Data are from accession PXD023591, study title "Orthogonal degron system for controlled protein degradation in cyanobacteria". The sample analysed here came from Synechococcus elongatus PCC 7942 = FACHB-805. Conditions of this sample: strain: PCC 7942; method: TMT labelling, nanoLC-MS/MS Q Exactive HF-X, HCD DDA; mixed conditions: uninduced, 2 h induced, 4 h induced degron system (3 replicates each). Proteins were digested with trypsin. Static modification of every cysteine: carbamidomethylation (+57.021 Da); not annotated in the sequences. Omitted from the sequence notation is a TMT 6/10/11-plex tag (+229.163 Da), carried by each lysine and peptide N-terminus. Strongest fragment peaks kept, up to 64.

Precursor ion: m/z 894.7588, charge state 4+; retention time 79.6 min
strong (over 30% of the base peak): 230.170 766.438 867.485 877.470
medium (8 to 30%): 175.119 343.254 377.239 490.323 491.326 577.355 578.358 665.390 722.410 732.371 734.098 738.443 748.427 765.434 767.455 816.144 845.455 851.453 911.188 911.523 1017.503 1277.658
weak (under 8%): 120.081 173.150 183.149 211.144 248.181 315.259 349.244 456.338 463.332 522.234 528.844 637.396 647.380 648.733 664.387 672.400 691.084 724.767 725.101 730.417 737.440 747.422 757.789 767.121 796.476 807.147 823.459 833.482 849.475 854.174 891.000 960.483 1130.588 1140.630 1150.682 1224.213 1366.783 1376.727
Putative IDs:
1) LINKETGEIKEQEVFIGDLPLMTDR	0.99
Modified residues: only the fixed ones; Formula: C151[13C]12H270N35[15N]3O48S; Monoisotopic mass: 3574.9889 Da; Bonds covered: 14 of 24; Neutral mass: 3575.006 Da
Fragment matches:
m/z 230.170: intact tag
m/z 175.119: y1
m/z 845.455: y7
m/z 734.098: b13(3+)
m/z 911.523: b18(3+) iso1
m/z 1017.503: y9
m/z 767.455: b14(3+) iso1
m/z 732.371: y6
m/z 816.144: b15(3+)
m/z 911.188: b18(3+)
m/z 1277.658: y11
m/z 343.254: b1
m/z 767.121: b14(3+)
m/z 1130.588: y10
m/z 672.400: b8(2+)
m/z 691.084: b12(3+)
m/z 528.844: b5(2+)
m/z 456.338: b2
m/z 1376.727: y12
m/z 315.259: a1
m/z 120.081: immonium F
m/z 960.483: y8
m/z 522.234: y4